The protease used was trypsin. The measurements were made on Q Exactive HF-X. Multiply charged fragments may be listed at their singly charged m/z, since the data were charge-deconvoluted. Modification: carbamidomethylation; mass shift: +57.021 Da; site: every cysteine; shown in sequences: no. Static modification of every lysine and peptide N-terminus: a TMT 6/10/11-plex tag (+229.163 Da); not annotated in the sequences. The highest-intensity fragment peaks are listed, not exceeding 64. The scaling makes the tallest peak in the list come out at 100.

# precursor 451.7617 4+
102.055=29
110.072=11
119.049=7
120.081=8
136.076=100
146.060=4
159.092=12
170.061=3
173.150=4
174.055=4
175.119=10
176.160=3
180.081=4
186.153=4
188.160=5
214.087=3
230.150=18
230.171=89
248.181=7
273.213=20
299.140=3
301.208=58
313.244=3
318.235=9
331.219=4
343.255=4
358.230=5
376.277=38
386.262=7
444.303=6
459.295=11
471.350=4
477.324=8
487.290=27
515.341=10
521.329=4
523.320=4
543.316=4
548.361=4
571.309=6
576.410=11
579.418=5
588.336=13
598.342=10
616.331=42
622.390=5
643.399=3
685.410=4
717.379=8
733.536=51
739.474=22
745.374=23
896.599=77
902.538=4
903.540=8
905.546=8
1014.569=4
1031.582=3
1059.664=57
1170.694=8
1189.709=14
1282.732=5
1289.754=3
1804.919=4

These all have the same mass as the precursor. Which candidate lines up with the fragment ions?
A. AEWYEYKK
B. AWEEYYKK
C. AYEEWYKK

B = AWEEYYKK.

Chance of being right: 99%
Fragment ions: {"102.06": "imm. E", "136.08": "imm. Y", "159.09": "imm. W", "230.17": "cleaved tag", "273.21": "a1", "301.21": "b1", "376.28": "y1", "459.30": "a2", "487.29": "b2", "521.33": "internal YK", "588.34": "a3", "616.33": "b3", "717.38": "a4", "733.54": "y2", "745.37": "b4", "896.60": "y3", "1059.66": "y4", "1170.69": "y5-H2O"}